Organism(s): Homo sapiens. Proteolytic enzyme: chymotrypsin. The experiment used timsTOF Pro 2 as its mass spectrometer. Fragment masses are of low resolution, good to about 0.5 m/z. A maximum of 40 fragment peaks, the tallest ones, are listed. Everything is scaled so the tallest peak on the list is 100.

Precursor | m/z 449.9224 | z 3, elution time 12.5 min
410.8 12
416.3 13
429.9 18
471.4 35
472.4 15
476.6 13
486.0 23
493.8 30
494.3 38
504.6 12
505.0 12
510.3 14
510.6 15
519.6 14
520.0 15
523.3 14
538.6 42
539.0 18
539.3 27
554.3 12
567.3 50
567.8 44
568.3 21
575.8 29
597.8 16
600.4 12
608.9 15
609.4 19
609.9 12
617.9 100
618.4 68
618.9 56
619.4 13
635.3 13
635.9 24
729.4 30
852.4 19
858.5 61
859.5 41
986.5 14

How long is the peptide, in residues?
The peptide is 11 residues long.

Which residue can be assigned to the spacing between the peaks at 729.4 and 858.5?
gap=129.1; residue=glutamate (E); residue mass=129.0

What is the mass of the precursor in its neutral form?
M = (m/z − 1.00728) × 3 = 1346.745 Da.

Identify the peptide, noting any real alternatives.
ITFKEEEPVKK
Estimated confidence: 99%

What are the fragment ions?
- y(7)^2+, 429.9
- y(4), 471.4
- y(8)^2+, 493.8
- y(9)^2+, 567.3
- y(5), 600.4
- y(10)^2+, 617.9
- y(6), 729.4
- y(7), 858.5
- y(7) isotope, 859.5
- y(8), 986.5

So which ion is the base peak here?
Peak m/z 617.9 -> y(10)^2+: the last 10 residues (TFKEEEPVKK), charge 2+.